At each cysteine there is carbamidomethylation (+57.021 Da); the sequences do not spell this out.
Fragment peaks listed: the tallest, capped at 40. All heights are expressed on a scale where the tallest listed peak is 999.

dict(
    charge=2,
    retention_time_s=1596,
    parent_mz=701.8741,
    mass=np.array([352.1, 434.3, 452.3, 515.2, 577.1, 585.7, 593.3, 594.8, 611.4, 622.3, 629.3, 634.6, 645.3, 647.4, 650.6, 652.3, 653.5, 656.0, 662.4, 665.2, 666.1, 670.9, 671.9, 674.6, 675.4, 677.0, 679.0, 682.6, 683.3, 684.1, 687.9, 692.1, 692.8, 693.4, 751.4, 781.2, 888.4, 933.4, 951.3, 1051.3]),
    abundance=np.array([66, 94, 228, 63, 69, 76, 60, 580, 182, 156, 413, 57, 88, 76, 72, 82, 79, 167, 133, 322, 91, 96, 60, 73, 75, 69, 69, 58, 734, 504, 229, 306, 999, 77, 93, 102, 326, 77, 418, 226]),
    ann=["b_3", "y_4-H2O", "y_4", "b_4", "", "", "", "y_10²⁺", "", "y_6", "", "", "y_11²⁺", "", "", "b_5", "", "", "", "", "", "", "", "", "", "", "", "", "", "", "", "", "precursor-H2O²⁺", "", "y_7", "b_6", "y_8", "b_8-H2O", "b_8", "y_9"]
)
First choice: LTHYHEGLPTTK[+6.0201]
Probability: 99%
Modifications: a heavy SILAC label on K12
Cleavages seen: 7 of 11
Precursor neutral mass: 1401.734 Da

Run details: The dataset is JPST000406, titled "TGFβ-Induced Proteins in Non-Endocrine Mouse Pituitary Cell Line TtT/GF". Source organism: Mus musculus. Conditions of this sample: strain: TtT/GF; material: cultured cells; silac mix: vehicle (light) and TGFβ (heavy); fraction: fraction 16. Enzyme used for proteolysis: trypsin. Run on LTQ Orbitrap. Fragment masses are of low resolution, good to about 0.5 m/z.